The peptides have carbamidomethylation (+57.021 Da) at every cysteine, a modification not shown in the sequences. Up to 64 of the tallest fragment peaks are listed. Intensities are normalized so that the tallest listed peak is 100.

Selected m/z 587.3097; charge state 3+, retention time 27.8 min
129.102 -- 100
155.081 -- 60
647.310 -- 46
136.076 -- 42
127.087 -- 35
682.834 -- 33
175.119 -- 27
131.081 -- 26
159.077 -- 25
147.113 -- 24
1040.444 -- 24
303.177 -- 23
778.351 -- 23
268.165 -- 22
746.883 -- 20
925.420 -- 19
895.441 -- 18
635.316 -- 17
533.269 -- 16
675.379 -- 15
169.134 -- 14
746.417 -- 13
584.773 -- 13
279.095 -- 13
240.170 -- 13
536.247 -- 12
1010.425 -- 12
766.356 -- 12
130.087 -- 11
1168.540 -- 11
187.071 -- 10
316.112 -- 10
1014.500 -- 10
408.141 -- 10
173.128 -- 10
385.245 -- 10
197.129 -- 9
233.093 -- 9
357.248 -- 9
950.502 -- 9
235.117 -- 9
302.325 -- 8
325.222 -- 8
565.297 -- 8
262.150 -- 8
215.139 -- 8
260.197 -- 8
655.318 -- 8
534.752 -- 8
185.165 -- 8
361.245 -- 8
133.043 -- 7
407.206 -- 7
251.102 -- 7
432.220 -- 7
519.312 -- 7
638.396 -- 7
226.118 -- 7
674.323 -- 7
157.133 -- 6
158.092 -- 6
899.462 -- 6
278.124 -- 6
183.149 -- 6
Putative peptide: GPIKPVKDFMNTEQR
Match confidence: 99%
Molecular formula: C77H126N22O23S; Theoretical neutral mass: 1758.9087 Da; Error: -0.8 ppm; Explained intensity: 43%; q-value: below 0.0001; Order not fixed by the main ion series: G1-P2, P5-V6
Fragment annotation: b2 (155.081); y5 (647.310); a2 (127.087); y11++ (682.834); y1 (175.119); y8 (1040.444); y2 (303.177); y6 (778.351); b3 (268.165); y12++ (746.883); y7 (925.420); y4 (533.269); internal PV-CO (169.134); y9++ (584.773); a3 (240.170); y9 (1168.540); internal PV (197.129); internal KPV (325.222); y3 (432.220); y11-NH3++ (674.323); y1-NH3 (158.092)

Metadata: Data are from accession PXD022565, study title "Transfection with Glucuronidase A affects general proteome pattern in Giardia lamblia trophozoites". Organism: Giardia duodenalis assemblage B. The sample: strain: WBC6; material: trophozoites; genotype: wild type (untransfected); medium: modified TYI-S-33. Protease: trypsin. These are HCD spectra acquired on Q Exactive HF.